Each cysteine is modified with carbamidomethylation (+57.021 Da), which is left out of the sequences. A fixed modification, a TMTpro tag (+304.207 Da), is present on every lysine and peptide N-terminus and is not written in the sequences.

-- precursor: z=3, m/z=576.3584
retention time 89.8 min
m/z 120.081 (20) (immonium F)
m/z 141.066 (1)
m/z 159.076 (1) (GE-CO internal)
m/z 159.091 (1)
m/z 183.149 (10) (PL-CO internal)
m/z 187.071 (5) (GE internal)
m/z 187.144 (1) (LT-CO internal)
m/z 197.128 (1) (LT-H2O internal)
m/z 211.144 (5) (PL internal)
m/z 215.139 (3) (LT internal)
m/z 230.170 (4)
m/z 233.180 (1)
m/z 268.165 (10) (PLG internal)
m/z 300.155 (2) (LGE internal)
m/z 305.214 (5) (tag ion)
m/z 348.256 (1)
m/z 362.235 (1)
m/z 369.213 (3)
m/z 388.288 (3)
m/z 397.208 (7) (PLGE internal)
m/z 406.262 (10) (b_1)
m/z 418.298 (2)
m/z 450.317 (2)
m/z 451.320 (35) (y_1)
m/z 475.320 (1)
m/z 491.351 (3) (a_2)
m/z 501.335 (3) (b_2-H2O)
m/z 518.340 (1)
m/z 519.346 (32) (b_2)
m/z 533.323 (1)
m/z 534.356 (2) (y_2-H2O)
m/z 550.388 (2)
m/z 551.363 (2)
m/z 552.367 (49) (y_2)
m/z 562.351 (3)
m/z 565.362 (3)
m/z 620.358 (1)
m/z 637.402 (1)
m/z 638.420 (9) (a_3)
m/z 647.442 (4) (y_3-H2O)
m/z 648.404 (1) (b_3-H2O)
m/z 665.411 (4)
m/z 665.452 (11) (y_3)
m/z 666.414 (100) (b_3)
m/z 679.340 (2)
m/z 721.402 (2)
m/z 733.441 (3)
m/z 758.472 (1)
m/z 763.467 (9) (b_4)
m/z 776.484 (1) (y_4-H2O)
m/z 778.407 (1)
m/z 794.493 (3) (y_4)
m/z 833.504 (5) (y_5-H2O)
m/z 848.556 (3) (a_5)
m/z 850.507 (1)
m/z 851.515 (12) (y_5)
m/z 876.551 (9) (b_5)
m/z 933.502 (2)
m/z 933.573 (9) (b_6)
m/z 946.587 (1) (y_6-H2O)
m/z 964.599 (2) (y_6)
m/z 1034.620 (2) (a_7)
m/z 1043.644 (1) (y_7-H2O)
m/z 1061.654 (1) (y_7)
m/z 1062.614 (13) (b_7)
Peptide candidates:
#1 TIFPLGELTK (0.99)
Modified residues: only the fixed ones
Theoretical neutral mass: 1726.0526 Da
Bonds covered: 9 of 9
Species: Rattus norvegicus
Neutral mass: 1726.053 Da

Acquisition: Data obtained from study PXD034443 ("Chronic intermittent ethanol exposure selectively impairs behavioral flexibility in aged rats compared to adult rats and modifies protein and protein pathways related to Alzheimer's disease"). Species sampled: Rattus norvegicus. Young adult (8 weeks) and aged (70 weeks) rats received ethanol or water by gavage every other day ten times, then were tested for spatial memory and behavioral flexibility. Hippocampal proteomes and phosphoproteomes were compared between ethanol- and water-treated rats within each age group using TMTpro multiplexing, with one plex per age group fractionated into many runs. Experimental condition: material: hippocampus; time: young adult (8 weeks old at start); tmt mix: ethanol gavage and water gavage rats; fraction: 17. The digest was prepared with trypsin. Instrument of acquisition: Q Exactive HF.